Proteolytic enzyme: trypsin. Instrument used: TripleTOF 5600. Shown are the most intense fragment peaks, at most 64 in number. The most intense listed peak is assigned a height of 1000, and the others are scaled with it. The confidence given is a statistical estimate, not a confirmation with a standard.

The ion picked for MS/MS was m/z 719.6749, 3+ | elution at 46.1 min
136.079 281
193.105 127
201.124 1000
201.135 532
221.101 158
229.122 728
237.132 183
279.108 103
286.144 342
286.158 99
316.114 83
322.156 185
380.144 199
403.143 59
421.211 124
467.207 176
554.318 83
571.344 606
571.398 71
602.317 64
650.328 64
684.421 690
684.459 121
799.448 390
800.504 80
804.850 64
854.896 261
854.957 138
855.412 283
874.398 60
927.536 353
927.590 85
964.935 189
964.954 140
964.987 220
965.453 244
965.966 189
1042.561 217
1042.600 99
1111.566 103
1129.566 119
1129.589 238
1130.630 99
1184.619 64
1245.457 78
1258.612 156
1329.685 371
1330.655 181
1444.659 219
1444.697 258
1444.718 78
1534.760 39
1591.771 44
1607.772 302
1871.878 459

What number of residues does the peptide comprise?
It contains 18 residues.

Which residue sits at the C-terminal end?
Arginine (R).

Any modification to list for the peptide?
None to report.

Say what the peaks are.
571.344 y4; 684.421 y5 +L; 799.448 y6 +D; 927.536 y7 +K; 1042.561 y8 +D; 1129.589 y9 +S; 1258.612 y10 +E; 1329.685 y11 +A; 1444.697 y12 +D; 1607.772 y13 +Y; 854.896 y14++ +T; 1871.878 y15 +Y; 964.954 y16++ +G; 229.122 b2 +DL; 286.144 b3 +G; 554.318 y4-NH3; 1111.566 y9-H2O; 201.124 a2; 316.114 internal DAE; 380.144 internal TYD; 403.143 internal DAES; 855.412 y14++ isotope; 965.453 y16++ isotope; 965.966 y16++ 2nd isotope

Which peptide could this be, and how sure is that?
DLGYTYDAESDKDLPWLR
Probability correct: 90%